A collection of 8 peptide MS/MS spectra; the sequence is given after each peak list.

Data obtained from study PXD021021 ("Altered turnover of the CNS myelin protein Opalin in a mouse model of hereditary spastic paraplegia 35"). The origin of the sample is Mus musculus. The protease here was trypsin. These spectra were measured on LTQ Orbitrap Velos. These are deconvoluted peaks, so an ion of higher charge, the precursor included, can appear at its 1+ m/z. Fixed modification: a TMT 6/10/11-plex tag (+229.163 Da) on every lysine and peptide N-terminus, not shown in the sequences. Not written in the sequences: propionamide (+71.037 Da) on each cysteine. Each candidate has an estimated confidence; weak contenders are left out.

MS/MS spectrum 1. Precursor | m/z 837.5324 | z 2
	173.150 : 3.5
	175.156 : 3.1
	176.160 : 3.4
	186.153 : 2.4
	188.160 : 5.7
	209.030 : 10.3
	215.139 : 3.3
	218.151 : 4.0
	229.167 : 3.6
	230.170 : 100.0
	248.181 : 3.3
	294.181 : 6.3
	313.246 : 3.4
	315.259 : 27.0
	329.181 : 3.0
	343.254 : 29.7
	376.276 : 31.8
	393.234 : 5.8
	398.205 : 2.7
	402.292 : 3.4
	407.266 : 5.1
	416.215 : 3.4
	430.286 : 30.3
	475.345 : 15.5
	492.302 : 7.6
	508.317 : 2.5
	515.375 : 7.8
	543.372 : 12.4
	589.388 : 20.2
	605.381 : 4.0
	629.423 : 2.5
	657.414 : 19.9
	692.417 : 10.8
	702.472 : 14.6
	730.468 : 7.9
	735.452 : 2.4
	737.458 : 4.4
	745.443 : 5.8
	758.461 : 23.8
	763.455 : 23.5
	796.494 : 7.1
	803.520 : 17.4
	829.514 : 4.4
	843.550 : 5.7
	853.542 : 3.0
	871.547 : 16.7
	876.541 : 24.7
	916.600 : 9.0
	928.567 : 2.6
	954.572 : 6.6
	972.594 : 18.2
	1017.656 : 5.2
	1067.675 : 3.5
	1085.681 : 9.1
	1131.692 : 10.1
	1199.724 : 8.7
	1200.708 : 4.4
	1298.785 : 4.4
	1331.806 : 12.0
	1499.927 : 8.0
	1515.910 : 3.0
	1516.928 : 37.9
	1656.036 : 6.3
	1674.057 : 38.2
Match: ISLNTLTLNVK
Conf.: 99%
What each peak is: int(TL) 215.139, tag ion 230.170, a1 315.259, int(LNT) 329.181, b1 343.254, y1 376.276, a2 402.292, int(SLNT) 416.215, b2 430.286, y2 475.345, a3 515.375, b3 543.372, y3 589.388, a4 629.423, b4 657.414, y4 702.472, a5 730.468, b5 758.461, y5 803.520, a6 843.550, b6-H2O 853.542, b6 871.547, y6 916.600, b7 972.594, y7 1017.656, b8-H2O 1067.675, b8 1085.681, y8 1131.692, b9 1199.724, b10 1298.785, y10 1331.806, p 1674.057

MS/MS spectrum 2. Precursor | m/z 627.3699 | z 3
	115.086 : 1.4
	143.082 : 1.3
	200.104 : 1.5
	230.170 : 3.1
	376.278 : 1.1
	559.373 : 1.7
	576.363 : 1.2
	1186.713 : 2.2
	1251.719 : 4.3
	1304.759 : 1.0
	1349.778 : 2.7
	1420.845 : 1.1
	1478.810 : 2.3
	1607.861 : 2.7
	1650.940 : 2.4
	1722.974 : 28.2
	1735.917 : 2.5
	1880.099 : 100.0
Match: TESSEALKAEK
Conf.: 90%
What each peak is: tag ion 230.170, y1 376.278, y6²⁺ 559.373, y3 576.363, b8 1304.759, y9 1420.845, p 1880.099

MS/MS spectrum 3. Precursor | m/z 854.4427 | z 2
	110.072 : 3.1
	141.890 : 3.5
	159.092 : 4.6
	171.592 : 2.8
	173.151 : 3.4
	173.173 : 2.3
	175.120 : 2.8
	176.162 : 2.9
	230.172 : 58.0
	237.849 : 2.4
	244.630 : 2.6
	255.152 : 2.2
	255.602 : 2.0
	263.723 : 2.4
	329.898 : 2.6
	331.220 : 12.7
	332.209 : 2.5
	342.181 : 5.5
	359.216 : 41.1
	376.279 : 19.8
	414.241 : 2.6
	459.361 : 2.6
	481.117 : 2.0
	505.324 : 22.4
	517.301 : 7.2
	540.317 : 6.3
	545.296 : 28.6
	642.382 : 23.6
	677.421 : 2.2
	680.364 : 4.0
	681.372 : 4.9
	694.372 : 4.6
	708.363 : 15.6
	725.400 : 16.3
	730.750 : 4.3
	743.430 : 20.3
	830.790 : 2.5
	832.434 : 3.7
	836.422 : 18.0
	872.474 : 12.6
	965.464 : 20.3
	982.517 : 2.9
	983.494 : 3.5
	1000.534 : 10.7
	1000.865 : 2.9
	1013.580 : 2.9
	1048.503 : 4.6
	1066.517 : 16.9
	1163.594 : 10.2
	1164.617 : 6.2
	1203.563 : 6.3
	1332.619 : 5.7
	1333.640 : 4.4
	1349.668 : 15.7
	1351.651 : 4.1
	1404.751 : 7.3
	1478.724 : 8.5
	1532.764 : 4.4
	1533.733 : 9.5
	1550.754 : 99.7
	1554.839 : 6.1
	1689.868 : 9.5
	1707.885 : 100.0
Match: EWYQETHEK
Conf.: 99%
What each peak is: Imm-H 110.072, Imm-W 159.092, tag ion 230.172, a1 331.220, b1 359.216, y1 376.279, y2 505.324, a2 517.301, b2 545.296, y3 642.382, a3 680.364, b3 708.363, y4 743.430, b4 836.422, y5 872.474, b5 965.464, y6-H2O 982.517, y6 1000.534, b6-H2O 1048.503, b6 1066.517, y7 1163.594, b7 1203.563, b8 1332.619, y8 1349.668, p 1707.885

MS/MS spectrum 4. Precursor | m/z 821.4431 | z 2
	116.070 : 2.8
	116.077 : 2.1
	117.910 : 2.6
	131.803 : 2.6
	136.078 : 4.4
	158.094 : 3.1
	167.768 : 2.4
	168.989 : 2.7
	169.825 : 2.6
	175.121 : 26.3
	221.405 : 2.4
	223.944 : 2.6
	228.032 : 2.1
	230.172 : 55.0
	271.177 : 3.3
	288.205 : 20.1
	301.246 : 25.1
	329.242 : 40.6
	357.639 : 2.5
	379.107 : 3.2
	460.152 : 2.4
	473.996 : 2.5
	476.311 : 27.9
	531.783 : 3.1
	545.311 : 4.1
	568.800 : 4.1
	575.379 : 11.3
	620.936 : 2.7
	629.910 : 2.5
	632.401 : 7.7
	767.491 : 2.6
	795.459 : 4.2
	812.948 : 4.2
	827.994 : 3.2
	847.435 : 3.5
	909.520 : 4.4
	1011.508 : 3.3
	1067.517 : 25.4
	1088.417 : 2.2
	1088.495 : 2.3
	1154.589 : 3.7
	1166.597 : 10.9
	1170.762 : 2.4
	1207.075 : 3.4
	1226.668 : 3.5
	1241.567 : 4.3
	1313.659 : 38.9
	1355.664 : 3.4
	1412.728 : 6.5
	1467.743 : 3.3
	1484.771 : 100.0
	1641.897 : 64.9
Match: VFVGYNSTGAELR
Conf.: 99%
What each peak is: Imm-Y 136.078, y1-NH3 158.094, y1 175.121, tag ion 230.172, y2-NH3 271.177, y2 288.205, a1 301.246, b1 329.242, b2 476.311, y5 545.311, b3 575.379, b4 632.401, b5 795.459, y8 847.435, b6 909.520, y10 1067.517, y11 1166.597, y12 1313.659, p 1641.897

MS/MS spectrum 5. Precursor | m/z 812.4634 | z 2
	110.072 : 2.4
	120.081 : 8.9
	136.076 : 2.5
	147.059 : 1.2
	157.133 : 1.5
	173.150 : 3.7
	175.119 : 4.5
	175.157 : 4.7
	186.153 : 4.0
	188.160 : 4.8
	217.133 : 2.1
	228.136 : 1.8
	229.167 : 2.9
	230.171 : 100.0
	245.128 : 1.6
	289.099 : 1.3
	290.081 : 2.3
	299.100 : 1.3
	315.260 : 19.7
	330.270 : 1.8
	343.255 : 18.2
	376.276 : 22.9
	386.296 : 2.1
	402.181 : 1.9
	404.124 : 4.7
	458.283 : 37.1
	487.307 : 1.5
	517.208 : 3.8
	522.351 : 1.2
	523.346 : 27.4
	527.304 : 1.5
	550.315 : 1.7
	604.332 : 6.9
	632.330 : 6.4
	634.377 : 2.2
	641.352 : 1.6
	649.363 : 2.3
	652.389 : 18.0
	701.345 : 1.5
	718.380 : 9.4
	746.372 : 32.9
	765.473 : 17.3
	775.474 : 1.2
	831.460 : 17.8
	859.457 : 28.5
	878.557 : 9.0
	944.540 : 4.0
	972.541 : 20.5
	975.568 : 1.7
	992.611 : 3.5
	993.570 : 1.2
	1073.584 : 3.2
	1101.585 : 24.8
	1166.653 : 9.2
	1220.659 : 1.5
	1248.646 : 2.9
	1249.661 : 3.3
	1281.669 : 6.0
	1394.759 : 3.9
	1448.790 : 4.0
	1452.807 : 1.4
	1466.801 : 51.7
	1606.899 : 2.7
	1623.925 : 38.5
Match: IDCNLLEFK
Conf.: 99%
What each peak is: Imm-F 120.081, int(NL) 228.136, tag ion 230.171, int(CN) 289.099, int(DC) 290.081, a1 315.260, b1 343.255, y1 376.276, int(CNL) 402.181, int(DCN) 404.124, b2 458.283, int(DCNL) 517.208, y2 523.346, a3 604.332, b3 632.330, y3-H2O 634.377, y3 652.389, a4 718.380, b4 746.372, y4 765.473, a5 831.460, b5 859.457, y5 878.557, b6 972.541, y6-NH3 975.568, a7 1073.584, b7 1101.585, y7 1166.653, a8 1220.659, b8 1248.646, y8 1281.669, p 1623.925

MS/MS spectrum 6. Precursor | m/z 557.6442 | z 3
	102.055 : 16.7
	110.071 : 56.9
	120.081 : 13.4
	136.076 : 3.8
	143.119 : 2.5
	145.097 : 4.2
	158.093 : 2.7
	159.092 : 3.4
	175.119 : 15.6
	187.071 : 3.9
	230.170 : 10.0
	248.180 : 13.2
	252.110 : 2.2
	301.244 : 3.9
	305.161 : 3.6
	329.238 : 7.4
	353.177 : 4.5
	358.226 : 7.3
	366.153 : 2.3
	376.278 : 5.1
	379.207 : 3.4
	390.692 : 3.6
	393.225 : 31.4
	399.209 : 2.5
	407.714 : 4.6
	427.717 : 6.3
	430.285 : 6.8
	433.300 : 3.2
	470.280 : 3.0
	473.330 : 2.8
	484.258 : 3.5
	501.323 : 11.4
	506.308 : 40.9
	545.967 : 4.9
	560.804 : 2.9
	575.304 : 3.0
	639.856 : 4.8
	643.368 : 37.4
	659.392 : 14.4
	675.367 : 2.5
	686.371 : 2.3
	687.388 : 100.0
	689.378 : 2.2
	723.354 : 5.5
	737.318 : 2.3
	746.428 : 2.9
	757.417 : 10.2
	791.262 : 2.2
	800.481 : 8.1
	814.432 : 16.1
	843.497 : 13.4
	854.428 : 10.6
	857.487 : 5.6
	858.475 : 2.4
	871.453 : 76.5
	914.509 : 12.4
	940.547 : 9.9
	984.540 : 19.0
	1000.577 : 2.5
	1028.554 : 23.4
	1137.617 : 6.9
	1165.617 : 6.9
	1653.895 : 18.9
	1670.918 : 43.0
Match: VTAGELGGNHLAFR
Conf.: 99%
What each peak is: Imm-E 102.055, Imm-H 110.071, Imm-F 120.081, y1-NH3 158.093, y1 175.119, int(GE) 187.071, tag ion 230.170, int(NH) 252.110, a1 301.244, y2-NH3 305.161, b1 329.238, int(GGNH) 366.153, y6²⁺ 379.207, y3 393.225, y7-NH3²⁺ 399.209, y7²⁺ 407.714, y8-NH3²⁺ 427.717, b2 430.285, a3 473.330, y9-NH3²⁺ 484.258, b3 501.323, y4 506.308, b11²⁺ 639.856, y5 643.368, a5 659.392, b12²⁺ 675.367, b5 687.388, y6 757.417, b6 800.481, y7 814.432, y8-NH3 854.428, b7 857.487, y8 871.453, b8 914.509, y9 984.540, b9 1028.554, a10 1137.617, b10 1165.617, p 1670.918

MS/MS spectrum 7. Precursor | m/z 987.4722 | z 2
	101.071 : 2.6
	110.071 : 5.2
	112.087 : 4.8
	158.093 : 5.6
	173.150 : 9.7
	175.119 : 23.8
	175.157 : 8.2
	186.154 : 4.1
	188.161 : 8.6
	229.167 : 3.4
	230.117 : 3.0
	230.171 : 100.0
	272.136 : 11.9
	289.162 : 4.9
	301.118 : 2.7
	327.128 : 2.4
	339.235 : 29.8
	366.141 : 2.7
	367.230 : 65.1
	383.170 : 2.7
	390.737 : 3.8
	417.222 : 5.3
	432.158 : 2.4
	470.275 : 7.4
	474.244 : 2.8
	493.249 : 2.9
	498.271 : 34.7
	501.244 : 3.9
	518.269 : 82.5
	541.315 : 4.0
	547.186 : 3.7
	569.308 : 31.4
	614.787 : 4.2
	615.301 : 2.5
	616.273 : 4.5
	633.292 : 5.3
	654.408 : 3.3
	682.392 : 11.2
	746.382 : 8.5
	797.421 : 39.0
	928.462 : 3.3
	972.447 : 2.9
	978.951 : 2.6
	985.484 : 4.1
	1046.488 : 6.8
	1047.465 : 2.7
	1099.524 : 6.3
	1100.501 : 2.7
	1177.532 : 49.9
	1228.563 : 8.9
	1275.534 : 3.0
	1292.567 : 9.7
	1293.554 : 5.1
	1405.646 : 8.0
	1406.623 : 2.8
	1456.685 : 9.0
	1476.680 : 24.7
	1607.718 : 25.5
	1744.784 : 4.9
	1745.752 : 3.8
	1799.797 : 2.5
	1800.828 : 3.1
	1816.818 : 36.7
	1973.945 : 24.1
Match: HMALDMGNEIDTQNR
Conf.: 99%
What each peak is: Imm-Q 101.071, Imm-H 110.071, Imm-R-NH3 112.087, y1-NH3 158.093, y1 175.119, tag ion 230.171, y2-NH3 272.136, y2 289.162, int(GNE) 301.118, a1 339.235, b1 367.230, y3 417.222, int(MGNE) 432.158, a2 470.275, b7²⁺ 493.249, b2 498.271, y4-NH3 501.244, y4 518.269, a3 541.315, b3 569.308, b9²⁺ 614.787, y5-NH3 616.273, y5 633.292, b4 682.392, y6 746.382, b5 797.421, b6 928.462, y8-NH3 972.447, p-NH3²⁺ 978.951, b7 985.484, y9 1046.488, b8 1099.524, y10 1177.532, b9 1228.563, y11-NH3 1275.534, y11 1292.567, y12 1405.646, b11 1456.685, y13 1476.680, y14 1607.718, p 1973.945

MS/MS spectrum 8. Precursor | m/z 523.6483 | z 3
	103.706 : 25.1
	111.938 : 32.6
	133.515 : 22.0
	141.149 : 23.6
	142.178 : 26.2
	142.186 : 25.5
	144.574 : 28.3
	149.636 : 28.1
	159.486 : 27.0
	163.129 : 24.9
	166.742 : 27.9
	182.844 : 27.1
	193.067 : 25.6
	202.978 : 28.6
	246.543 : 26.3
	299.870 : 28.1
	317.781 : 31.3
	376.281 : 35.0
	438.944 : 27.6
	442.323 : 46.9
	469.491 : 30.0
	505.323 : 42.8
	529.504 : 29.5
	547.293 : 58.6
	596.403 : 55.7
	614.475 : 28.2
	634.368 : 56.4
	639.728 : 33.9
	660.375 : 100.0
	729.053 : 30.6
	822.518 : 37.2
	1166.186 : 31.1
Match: LVPGPELEEK
Conf.: 99%
What each peak is: y1 376.281, b2 442.323, y2 505.323, b4 596.403, y3 634.368